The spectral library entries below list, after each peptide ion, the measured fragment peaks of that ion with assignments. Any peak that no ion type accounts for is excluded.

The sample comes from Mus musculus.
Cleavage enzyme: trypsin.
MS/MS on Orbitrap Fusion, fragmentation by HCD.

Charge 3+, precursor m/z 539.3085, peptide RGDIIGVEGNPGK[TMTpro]
102.055 14 imm. E
303.202 100 y3(2+)
305.215 14 tag ion
329.158 17 b3
442.243 16 b4
451.322 53 y1
508.344 74 y2
555.325 20 b5
605.396 78 y3
612.348 74 b6
683.422 42 a7
711.417 30 b7
897.478 27 b9
983.530 36 a10
1011.524 39 b10
Assignment confidence: 0.99

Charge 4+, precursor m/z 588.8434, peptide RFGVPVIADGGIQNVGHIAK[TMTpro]
110.072 13 imm. H
279.165 7 b5(2+)
300.158 9 int. IAD
305.217 23 tag ion
432.272 9 a4
451.324 100 y1
460.270 36 b4
521.824 8 y7(2+)
522.361 31 y2
577.340 10 y8-NH3(2+)
628.397 42 a6
635.445 15 y3
656.392 83 b6
699.419 16 y11(2+)
741.482 17 a7
756.932 11 y12(2+)
769.478 18 b7
792.448 10 y13(2+)
829.530 11 y5
1069.585 7 b11
Assignment confidence: 0.99

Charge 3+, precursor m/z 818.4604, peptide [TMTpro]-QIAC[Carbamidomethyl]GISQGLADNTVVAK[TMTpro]
305.216 30 tag ion
433.275 23 b1
451.322 100 y1
522.360 51 y2
546.360 23 b2
617.397 23 b3
621.428 56 y3
720.495 16 y4
777.428 17 b4
834.450 30 b5
919.534 11 a6
947.532 46 b6
1034.566 9 b7
1162.625 9 b8
1219.650 11 b9
1403.762 8 b11
Assignment confidence: 0.99

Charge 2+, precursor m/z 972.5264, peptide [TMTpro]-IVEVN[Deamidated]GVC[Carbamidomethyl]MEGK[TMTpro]
305.216 39 tag ion
390.305 42 a1
418.300 100 b1
451.320 21 y1
508.343 52 y2
517.369 33 b2
637.386 20 y3
646.412 81 b3
745.481 31 b4
860.509 28 b5
917.529 13 b6
928.455 18 y5
1016.596 16 b7
1027.531 12 y6
1084.547 56 y7
1199.576 37 y8
1200.579 55 y8 isotope
Assignment confidence: 0.99

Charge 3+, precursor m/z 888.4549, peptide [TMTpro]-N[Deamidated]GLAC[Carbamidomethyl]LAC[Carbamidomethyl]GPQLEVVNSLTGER
101.071 35 imm. Q
175.119 42 y1
283.141 46 int. GPQ
305.215 36 tag ion
361.183 39 y3
420.243 94 b1
462.233 28 y4
590.348 69 b3
661.387 85 b4
776.393 78 y7
821.418 84 b5
875.460 84 y8
934.501 58 b6
974.533 41 y9
975.528 48 y9 isotope
1005.539 100 b7
1103.573 71 y10
1165.573 39 b8
1216.659 35 y11
1217.661 51 y11 isotope
1222.582 27 b9
Assignment confidence: 0.99

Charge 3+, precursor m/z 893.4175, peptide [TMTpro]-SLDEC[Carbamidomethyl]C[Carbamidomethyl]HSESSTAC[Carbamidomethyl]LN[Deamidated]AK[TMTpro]
110.072 53 imm. H
392.247 18 b1
451.323 41 y1
522.360 100 y2
603.766 23 b7(2+)
620.360 47 b3
637.387 81 y3
647.283 42 b8(2+)
702.798 36 b9-H2O(2+)
711.804 43 b9(2+)
746.315 18 b10-H2O(2+)
749.403 35 b4
750.475 30 y4
755.318 39 b10(2+)
789.831 18 b11-H2O(2+)
840.350 15 b12-H2O(2+)
887.414 17 p-H2O(3+)
909.435 28 b5
910.502 20 y5
981.539 27 y6
1069.467 49 b6
Assignment confidence: 0.99